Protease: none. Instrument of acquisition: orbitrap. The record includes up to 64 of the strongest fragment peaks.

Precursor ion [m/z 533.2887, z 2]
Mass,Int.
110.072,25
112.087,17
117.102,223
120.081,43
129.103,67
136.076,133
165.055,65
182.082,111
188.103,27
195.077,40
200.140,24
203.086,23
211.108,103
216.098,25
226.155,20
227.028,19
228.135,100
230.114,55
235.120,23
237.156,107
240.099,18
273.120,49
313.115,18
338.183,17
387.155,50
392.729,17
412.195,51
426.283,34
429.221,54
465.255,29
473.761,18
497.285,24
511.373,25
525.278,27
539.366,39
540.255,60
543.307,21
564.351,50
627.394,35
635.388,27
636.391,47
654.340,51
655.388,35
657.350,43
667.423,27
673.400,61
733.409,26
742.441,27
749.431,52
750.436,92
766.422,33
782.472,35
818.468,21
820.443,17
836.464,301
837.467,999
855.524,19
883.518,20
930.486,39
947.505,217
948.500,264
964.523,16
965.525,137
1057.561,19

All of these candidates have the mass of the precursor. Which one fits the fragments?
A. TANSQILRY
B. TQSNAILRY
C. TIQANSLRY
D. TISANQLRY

It is B, TQSNAILRY.

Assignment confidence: 0.99
Peaks accounted for: imm(R-NH3) = 112.087 | imm(Y) = 136.076 | y1 = 182.082 | b2 = 230.114 | internal SNA = 273.120 | y2 = 338.183 | y8-H2O^2 = 473.761 | y4 = 564.351 | y5 = 635.388 | y6 = 749.431 | y7 = 836.464 | y8 = 964.523